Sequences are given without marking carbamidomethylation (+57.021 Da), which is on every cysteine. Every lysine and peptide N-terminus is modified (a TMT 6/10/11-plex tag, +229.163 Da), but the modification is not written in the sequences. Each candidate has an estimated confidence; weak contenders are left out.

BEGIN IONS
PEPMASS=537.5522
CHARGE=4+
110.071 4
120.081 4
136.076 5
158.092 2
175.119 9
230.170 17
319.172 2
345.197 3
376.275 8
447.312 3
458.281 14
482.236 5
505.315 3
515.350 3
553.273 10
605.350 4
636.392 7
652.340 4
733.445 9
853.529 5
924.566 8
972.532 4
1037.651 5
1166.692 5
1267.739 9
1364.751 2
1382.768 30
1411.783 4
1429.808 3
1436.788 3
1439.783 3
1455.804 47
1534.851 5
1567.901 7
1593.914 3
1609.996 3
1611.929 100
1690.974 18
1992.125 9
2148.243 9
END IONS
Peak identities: 1382.768 [b8], 230.170 [tag ion], 553.273 [y5], 175.119 [y1], 1267.739 [b7], 924.566 [b4], 1037.651 [b5], 482.236 [y4], 136.076 [imm. Y], 853.529 [b3], 1166.692 [b6], 110.071 [imm. H], 652.340 [y6], 158.092 [y1-NH3], 1364.751 [b8-H2O], 319.172 [y3]
Possible identities:
- KHEAIETDIVAYSGR | 99%
Mods: only the fixed ones
Formula: C89[13C]8H157N23[15N]2O29
Monoisotopic mass: 2146.1788 Da
Precursor mass error: +0.4 ppm
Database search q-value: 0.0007
Source protein: Spectrin beta chain, non-erythrocytic 2 (SPTBN2, O15020)
Protein positions: 466-480
Species: Homo sapiens
Precursor neutral mass: 2146.180 Da

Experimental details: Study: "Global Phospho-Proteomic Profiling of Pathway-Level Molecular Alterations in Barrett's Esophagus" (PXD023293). Organism(s): Homo sapiens. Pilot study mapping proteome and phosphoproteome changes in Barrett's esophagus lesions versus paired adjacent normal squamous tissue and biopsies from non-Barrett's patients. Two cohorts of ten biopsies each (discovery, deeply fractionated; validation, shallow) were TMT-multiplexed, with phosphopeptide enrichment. The sample: material: esophageal biopsy; multiplexed: Barrett's esophagus, paired adjacent normal and non-Barrett's control biopsies. Digest: trypsin. Note that the instrument was Q Exactive HF-X. Fragment m/z values are singly charged equivalents where a charge could be assigned, and as recorded otherwise.